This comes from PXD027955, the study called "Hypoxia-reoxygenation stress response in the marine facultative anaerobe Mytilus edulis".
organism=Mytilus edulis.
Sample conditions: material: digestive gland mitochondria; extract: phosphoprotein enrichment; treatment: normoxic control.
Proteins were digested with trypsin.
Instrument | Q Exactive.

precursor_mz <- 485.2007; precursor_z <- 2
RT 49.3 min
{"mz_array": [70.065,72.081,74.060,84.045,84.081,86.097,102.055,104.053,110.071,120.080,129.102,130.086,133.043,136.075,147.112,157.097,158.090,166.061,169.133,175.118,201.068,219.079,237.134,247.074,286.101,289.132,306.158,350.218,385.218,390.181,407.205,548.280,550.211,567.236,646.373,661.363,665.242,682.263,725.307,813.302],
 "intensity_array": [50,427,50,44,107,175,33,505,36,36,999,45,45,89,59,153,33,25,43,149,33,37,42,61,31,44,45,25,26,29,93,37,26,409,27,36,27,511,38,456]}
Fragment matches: 72.081 [immonium V] | 74.060 [immonium T] | 104.053 [immonium M] | 129.102 [a(2)+] | 133.043 [immonium C(cam)] | 157.097 [b(2)+] | 158.090 [y(1)-NH3+] | 175.118 [y(1)+] | 219.079 [int. MD-CO] | 247.074 [int. MD] | 289.132 [y(2)-NH3+] | 306.158 [y(2)+] | 390.181 [y(3)-NH3+] | 407.205 [y(3)+] | 550.211 [y(4)-NH3+] | 567.236 [y(4)+] | 665.242 [y(5)-NH3+] | 682.263 [y(5)+] | 813.302 [y(6)+]
Peptide candidates: {"GVMDC(cam)TMR": "confident, 99%"}
Molecular formula: C36H64N12O13S3
Monoisotopic mass: 968.3878 Da
Share of listed intensity explained: 80%
Cleavages seen: 6 of 7
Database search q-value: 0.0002
Species: Mytilus edulis
Observed mass: 968.387 Da